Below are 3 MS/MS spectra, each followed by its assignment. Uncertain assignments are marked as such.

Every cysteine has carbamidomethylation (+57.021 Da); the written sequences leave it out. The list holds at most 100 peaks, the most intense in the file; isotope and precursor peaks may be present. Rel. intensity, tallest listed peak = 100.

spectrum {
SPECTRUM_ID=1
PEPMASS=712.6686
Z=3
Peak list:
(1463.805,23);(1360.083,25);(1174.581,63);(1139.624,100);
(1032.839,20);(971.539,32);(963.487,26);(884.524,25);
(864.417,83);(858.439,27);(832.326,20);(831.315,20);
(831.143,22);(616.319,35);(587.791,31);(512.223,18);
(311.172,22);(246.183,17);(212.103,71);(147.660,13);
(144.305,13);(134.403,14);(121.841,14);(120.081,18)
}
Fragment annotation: 246.183 [y2], 864.417 [y8], 963.487 [y9], 1174.581 [y11], 587.791 [y11²⁺], 212.103 [b2-H2O], 311.172 [internal-PNV], 120.081 [imm. F]
Potential peptides:
1) QTENGFDGIPNVSDDMGIVK | 60%
Neutral mass: 2134.984 Da

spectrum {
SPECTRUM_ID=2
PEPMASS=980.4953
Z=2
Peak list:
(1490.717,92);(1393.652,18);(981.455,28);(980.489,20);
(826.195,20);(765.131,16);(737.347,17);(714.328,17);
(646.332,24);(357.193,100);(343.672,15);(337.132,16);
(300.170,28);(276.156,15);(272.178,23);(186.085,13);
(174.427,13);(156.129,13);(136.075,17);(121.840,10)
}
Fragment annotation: 276.156 [y2], 1393.652 [y12], 1490.717 [y13], 300.170 [b2], 357.193 [b3], 737.347 [y13-NH3²⁺], 272.178 [a2]
Potential peptides:
1) WLGLPTNSIQECTALEK | 90%
Formula: C86H138N22O28S | Neutral mass: 1958.976 Da

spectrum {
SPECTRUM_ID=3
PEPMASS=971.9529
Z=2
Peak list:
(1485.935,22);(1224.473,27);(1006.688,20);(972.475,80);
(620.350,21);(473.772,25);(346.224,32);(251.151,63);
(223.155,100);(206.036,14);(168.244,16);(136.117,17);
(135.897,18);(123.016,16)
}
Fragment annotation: 1224.473 [y11], 251.151 [b2], 620.350 [b5], 346.224 [b3-H2O], 223.155 [a2]
Potential peptides:
1) HILQQVSEDDTNETADK | 60%
Neutral mass: 1941.891 Da

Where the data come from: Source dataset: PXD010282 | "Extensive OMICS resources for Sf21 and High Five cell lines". The study's record names Spodoptera frugiperda and Trichoplusia ni. Digestion protease: trypsin. Where isotope peaks gave a fragment's charge, it was converted to its singly charged m/z.